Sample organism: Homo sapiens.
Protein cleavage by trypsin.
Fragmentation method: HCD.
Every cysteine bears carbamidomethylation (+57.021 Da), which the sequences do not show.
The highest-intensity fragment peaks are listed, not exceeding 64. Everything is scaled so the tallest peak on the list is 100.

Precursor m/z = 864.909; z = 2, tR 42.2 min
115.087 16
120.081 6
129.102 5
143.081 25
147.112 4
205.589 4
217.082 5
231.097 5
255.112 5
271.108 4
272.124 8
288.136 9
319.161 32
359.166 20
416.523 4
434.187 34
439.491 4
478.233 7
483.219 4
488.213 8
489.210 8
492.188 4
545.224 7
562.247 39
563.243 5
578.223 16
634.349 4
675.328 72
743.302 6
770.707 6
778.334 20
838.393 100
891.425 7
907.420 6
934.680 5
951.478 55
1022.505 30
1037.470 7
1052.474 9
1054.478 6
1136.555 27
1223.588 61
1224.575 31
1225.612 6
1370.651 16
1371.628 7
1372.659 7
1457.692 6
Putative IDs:
- AAQ[+0.9840]SFSNALYLQDGDK (prob. 99%)
Mods: deamidation on Q3; Formula: C75H113N19O28; Organism: Homo sapiens
Labelled peaks: a2+ 115.087, Imm-F 120.081, y1-H2O+ 129.102, b2+ 143.081, y1+ 147.112, int. Q[+0.9840]S 217.082, b3+ 272.124, y3+ 319.161, y4+ 434.187, b5-H2O+ 488.213, y5-NH3+ 545.224, y5+ 562.247, y6+ 675.328, b8+ 778.334, y7+ 838.393, b9+ 891.425, y8+ 951.478, y9+ 1022.505, b10+ 1054.478, y10+ 1136.555, y11+ 1223.588, y12+ 1370.651, y13+ 1457.692